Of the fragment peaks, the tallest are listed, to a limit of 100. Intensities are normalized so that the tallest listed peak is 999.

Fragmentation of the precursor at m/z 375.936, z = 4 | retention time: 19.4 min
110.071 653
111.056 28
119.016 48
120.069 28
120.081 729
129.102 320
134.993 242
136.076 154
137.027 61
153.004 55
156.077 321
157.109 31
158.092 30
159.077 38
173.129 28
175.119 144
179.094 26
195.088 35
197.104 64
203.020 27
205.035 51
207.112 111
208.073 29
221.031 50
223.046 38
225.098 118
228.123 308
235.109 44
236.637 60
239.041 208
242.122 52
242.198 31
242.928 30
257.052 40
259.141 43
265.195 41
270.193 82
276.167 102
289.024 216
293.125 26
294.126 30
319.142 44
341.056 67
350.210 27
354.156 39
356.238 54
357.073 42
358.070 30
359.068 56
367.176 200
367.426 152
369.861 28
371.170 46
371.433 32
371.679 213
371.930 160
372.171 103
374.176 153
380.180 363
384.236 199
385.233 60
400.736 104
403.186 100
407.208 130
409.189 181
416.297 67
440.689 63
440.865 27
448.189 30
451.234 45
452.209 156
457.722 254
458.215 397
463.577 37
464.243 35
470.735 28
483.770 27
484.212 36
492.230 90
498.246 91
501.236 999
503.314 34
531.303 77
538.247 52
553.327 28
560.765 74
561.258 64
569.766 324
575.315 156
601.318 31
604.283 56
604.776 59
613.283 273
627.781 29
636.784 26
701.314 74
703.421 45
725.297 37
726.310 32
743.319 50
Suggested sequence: KFSHSGRYMMTR
ID confidence: confident
Share of listed intensity explained: 54%
Cleavages seen: 10 of 11
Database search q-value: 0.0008
Observed mass: 1499.715 Da
Residues the ladder does not order: G6-R7
Annotation: imm. H 110.071; imm. F 120.081; imm. Y 136.076; y(1)-H2O 157.109; y(1)-NH3 158.092; y(1) 175.119; SH-CO internal 197.104; FS-CO internal 207.112; SH internal 225.098; FS internal 235.109; b(4)-NH3²⁺ 242.122; b(2)-NH3 259.141; b(2) 276.167; precursor-H2O⁴⁺ 371.433; precursor-NH3⁴⁺ 371.679; precursor-NH3⁴⁺ isotope 371.930; y(9)³⁺ 380.180; y(3) 407.208; b(10)³⁺ 409.189; y(7)²⁺ 457.722; y(11)³⁺ 458.215; y(8)-H2O²⁺ 492.230; y(8)²⁺ 501.236; y(4) 538.247; y(9)-H2O²⁺ 560.765; y(9)-NH3²⁺ 561.258; y(9)²⁺ 569.766; b(10)-H2O²⁺ 604.283; b(10)-NH3²⁺ 604.776; b(10)²⁺ 613.283; y(5) 701.314

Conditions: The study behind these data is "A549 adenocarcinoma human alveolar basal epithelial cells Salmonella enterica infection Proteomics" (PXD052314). The study's record names Escherichia coli and Homo sapiens. Recorded for this sample: strain: A549; material: cells. No protease step here; the peptides were measured undigested. Fragment spectra were generated by HCD and measured on Orbitrap Exploris 480.